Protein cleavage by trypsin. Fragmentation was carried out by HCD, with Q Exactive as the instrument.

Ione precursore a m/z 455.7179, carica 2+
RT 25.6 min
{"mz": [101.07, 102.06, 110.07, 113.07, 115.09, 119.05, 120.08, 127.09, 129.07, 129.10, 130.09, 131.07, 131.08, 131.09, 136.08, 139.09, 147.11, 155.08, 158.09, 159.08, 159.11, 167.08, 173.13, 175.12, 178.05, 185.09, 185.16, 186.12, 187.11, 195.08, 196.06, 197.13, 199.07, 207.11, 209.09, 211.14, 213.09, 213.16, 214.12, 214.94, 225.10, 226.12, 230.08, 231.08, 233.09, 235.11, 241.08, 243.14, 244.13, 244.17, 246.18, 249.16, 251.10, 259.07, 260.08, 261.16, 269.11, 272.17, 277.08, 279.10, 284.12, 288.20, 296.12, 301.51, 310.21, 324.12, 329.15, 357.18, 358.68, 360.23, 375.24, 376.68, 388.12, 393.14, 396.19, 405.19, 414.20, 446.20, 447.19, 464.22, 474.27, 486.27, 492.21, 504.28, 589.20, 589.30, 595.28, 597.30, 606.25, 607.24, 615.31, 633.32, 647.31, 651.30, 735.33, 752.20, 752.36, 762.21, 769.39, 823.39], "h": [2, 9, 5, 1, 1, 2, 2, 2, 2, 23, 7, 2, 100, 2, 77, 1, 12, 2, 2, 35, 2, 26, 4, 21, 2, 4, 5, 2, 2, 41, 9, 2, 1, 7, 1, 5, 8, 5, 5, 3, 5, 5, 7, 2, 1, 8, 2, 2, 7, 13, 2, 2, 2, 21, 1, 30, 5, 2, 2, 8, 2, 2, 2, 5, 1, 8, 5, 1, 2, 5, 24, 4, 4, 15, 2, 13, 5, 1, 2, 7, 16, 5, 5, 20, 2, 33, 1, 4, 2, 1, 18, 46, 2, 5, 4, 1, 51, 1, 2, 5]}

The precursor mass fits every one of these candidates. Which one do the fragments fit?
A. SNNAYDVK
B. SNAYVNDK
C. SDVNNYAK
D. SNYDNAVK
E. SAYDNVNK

Option E, SAYDNVNK. Matches (b and y ions) = 3 for A, 2 for B, 2 for C, 3 for D and 9 for E.

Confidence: 99%
Matched peaks: 129.10 is y1-H2O | 130.09 is y1-NH3 | 131.08 is a2 | 136.08 is Y immonium | 147.11 is y1 | 159.08 is b2 | 186.12 is int(NV-CO) | 207.11 is int(AY-CO) | 214.12 is int(NV) | 230.08 is int(DN) | 235.11 is int(AY) | 244.13 is y2-NH3 | 251.10 is int(YD-CO) | 261.16 is y2 | 279.10 is int(YD) | 329.15 is int(DNV) | 360.23 is y3 | 376.68 is y6^2+ | 393.14 is int(YDN) | 474.27 is y4 | 492.21 is int(YDNV) | 589.30 is y5 | 735.33 is y6-NH3 | 752.36 is y6 | 823.39 is y7